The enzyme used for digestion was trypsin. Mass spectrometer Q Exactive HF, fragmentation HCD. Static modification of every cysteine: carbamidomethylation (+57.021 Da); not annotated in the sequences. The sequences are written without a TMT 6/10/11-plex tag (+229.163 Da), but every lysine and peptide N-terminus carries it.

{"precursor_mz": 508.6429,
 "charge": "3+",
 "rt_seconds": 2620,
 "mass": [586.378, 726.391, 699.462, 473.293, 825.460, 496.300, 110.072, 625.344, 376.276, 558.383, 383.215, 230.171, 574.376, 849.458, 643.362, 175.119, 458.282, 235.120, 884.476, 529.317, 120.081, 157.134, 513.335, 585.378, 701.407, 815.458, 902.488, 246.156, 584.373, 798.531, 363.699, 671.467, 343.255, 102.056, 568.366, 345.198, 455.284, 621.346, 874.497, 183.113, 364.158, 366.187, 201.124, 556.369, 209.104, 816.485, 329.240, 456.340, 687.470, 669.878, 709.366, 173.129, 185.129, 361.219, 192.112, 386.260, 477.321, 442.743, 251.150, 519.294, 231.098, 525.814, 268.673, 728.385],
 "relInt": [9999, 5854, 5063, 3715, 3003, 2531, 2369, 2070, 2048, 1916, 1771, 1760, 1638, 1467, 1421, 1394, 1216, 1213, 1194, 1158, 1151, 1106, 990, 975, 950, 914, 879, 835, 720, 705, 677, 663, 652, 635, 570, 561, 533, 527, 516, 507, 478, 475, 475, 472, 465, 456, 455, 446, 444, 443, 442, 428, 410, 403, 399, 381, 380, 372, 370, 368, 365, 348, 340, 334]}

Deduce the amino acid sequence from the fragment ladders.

With m/z 508.6429 and charge 3+, the precursor has a neutral mass of 1522.907 Da.

y ladder from the C-terminus, baseline water + proton = 19.018:
y1 175.119: +156.101 = R
y2 246.156: +71.037 = A
y3 383.215: +137.059 = H
y4 496.300: +113.085 = L/I
y5 625.344: +129.044 = E
y6 726.391: +101.047 = T
y7 825.460: +99.069 = V
Taking the last y ion from MH+ leaves 698.45 = an unread stretch

b ladder (N-terminus first), start = proton (1.007):
b1 329.240: +328.233 = V with the terminal +229.16
b2 386.260: +57.020 = G
b3 473.293: +87.033 = S
b4 586.378: +113.085 = L/I
b5 699.462: +113.084 = L/I
b6 798.531: +99.069 = V

VGSLIVTELHAR, calculated mass 1522.903 Da, is the peptide that was matched. The mass differences alone cannot distinguish L from I.

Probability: 99%
Identified fragments:
| m/z | ion |
|---|---|
| 586.378 | b4+ |
| 726.391 | y6+ |
| 699.462 | b5+ |
| 473.293 | b3+ |
| 825.460 | y7+ |
| 496.300 | y4+ |
| 110.072 | Imm-H |
| 625.344 | y5+ |
| 558.383 | a4+ |
| 383.215 | y3+ |
| 230.171 | intact tag |
| 175.119 | y1+ |
| 246.156 | y2+ |
| 798.531 | b6+ |
| 363.699 | y6++ |
| 671.467 | a5+ |
| 102.056 | Imm-E |
| 568.366 | b4-H2O+ |
| 455.284 | b3-H2O+ |
| 183.113 | internal SL-H2O |
| 366.187 | y3-NH3+ |
| 201.124 | internal SL |
| 209.104 | internal HA |
| 329.240 | b1+ |
| 709.366 | y6-NH3+ |
| 173.129 | internal SL-CO |
| 192.112 | y3++ |
| 386.260 | b2+ |
| 251.150 | internal LH |
| 231.098 | internal TE |